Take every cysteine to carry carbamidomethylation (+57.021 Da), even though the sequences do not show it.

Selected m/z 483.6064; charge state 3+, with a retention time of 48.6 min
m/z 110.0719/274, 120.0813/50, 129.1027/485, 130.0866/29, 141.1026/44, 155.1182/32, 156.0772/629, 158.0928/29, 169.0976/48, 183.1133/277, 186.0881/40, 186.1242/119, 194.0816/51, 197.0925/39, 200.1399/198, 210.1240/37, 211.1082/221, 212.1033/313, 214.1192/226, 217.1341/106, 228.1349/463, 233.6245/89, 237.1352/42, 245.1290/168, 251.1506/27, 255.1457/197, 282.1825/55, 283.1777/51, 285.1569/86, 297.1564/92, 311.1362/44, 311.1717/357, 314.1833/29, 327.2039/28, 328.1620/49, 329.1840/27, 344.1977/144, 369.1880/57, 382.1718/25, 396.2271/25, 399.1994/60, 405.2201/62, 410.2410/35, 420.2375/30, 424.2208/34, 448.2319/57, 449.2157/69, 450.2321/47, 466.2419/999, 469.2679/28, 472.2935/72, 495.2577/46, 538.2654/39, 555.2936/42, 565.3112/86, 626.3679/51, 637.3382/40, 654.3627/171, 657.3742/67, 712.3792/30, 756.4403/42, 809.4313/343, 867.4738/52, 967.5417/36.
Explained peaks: y1+ +H at 156.0772 | y2+ +V at 255.1457 | y3+ +N at 369.1880 | y4+ +P at 466.2419 | y4++ at 233.6245 | y5+ +V at 565.3112 | y6+ +F at 712.3792 | y7+ +P at 809.4313 | y7++ at 405.2201 | y8++ +K at 469.2679 | b2+ +LN at 228.1349 | b3+ +V at 327.2039 | y2-H2O+ at 237.1352 | y4-H2O+ at 448.2319 | y4-NH3+ at 449.2157 | b2-H2O+ at 210.1240 | b2-NH3+ at 211.1082 | b4-NH3+ at 424.2208 | b5-NH3+ at 495.2577 | b8-NH3+ at 867.4738 | a2+ at 200.1399 | internal NA-CO at 158.0928 | internal NA at 186.0881 | internal NV-CO at 186.1242 | internal PN at 212.1033 | internal NV at 214.1192 | internal PF-CO at 217.1341 | internal PF at 245.1290 | internal VNA at 285.1569 | internal VPN at 311.1717 | internal NAK at 314.1833 | internal NVN at 328.1620 | internal PFV at 344.1977 | internal NVNA at 399.1994 | internal VPNV at 410.2410 | internal KPFV at 472.2935 | internal PFVPN at 555.2936 | internal PFVPNV at 654.3627 | H immonium at 110.0719 | F immonium at 120.0813
Possible identities: {"LNVNAKPFVPNVH": "99%"}
PTMs: none
Chemical formula: C67H105N19O17
Theoretical neutral mass: 1447.7936 Da
Intensity explained: 78%
Bonds covered: 10 of 12
From protein: Eukaryotic peptide chain release factor GTP-binding subunit ERF3B (GSPT2, Q8IYD1)
Residues: 52-64
Protein's organism: Homo sapiens

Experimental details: Sample source (organism): Homo sapiens. MS/MS fragmentation: HCD.